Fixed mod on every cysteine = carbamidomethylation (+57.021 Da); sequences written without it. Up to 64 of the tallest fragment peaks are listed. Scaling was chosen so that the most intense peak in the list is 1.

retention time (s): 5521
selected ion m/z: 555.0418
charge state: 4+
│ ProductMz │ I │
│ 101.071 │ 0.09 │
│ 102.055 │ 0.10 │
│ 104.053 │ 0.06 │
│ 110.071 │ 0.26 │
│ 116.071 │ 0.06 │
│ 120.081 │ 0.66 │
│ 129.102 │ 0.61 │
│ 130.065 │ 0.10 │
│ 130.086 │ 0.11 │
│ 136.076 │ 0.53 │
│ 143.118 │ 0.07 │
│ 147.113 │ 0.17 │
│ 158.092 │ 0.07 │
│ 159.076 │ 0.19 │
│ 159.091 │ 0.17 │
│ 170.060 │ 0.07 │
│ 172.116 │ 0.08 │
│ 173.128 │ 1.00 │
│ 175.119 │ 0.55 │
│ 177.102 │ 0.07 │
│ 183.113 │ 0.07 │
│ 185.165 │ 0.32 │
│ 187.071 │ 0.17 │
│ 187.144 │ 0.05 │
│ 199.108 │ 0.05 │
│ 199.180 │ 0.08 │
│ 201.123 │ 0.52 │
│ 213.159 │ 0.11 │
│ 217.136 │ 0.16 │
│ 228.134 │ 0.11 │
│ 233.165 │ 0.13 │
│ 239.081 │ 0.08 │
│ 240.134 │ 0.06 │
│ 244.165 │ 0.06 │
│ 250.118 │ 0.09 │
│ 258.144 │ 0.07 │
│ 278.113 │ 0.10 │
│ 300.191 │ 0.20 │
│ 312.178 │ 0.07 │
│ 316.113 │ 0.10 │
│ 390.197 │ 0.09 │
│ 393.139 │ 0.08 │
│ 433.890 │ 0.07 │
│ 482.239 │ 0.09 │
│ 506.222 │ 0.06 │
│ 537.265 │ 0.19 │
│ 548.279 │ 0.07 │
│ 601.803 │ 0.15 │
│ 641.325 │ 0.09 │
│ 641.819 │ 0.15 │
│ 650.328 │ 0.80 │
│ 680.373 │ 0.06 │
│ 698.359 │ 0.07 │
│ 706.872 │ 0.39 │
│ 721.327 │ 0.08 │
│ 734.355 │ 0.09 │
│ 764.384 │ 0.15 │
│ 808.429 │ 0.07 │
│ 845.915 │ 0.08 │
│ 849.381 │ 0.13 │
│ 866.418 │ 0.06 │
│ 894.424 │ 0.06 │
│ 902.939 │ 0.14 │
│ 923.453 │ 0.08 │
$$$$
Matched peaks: 175.119 (y1) | 312.178 (y2) | 601.803 (y9²⁺) | 650.328 (y10²⁺) | 433.890 (y10³⁺) | 706.872 (y11²⁺) | 764.384 (y12²⁺) | 845.915 (y13²⁺) | 902.939 (y14²⁺) | 201.123 (b2) | 300.191 (b3) | 158.092 (y1-NH3) | 641.325 (y10-H2O²⁺) | 641.819 (y10-NH3²⁺) | 698.359 (y11-NH3²⁺) | 894.424 (y14-NH3²⁺) | 183.113 (b2-H2O) | 173.128 (a2) | 185.165 (internal LV-CO) | 199.108 (internal PT) | 213.159 (internal LV) | 228.134 (internal IN) | 250.118 (internal NY-CO) | 278.113 (internal NY) | 393.139 (internal NYD) | 506.222 (internal INYD) | 102.055 (imm E) | 110.071 (imm H) | 136.076 (imm Y)
Assignment: SLVINYDLPTNRENYIHR (prob. 0.99)
Formula: C98H153N29O30
Calculated monoisotopic mass: 2216.1338 Da
Mass error: +1.9 ppm
Cleavages seen: 10 of 17
Observed mass: 2216.138 Da

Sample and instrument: Sample origin: Homo sapiens. Sample conditions: material: peripheral blood mononuclear cells; treatment: inflammatory stimulation plus dexamethasone; extract: nuclear proteins; method: Q Exactive LC-MS/MS. Which fragmentation method? HCD.